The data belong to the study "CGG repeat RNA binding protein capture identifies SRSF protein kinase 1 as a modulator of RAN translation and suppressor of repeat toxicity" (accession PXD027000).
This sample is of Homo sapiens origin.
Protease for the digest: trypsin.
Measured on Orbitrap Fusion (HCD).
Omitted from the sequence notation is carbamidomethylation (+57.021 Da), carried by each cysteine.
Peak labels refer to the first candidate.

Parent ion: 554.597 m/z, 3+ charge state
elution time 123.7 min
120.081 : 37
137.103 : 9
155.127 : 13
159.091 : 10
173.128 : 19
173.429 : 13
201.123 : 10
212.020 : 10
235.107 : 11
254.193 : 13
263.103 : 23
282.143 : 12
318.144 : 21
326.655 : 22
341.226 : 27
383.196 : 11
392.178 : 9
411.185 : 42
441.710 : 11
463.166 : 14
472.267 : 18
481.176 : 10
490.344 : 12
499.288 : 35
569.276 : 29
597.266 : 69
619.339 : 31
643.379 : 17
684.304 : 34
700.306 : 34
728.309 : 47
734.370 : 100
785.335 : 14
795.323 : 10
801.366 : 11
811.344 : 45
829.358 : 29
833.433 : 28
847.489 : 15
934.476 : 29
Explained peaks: 120.081 [Imm-F]; 155.127 [y1+]; 159.091 [Imm-W]; 173.128 [int(TV-CO)]; 201.123 [int(TV)]; 235.107 [int(DF-CO)]; 254.193 [y2+]; 263.103 [int(DF)]; 282.143 [b2+]; 341.226 [y3+]; 383.196 [a3+]; 411.185 [b3+]; 472.267 [y4+]; 481.176 [int(DFMS)]; 597.266 [b4+]; 619.339 [y5+]; 700.306 [a5+]; 728.309 [b5+]; 734.370 [y6+]; 811.344 [b6-H2O+]; 829.358 [b6+]; 833.433 [y7+]; 934.476 [y8+]
Putative peptide: R[Label:13C(6)15N(4)]DEWMTVDFMSVK[Label:13C(6)15N(2)] [0.99]
Elemental formula: C60[13C]12H110N12[15N]6O22S2; Calculated monoisotopic mass: 1660.7708 Da; Explained intensity: 70%; Cleavages seen: 11 of 12; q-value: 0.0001; From protein: CWF19-like protein 2 (CWF19L2, Q2TBE0); Residues: 151-163; Organism: Homo sapiens; Observed mass: 1660.769 Da; Order not fixed by the main ion series: R1-D2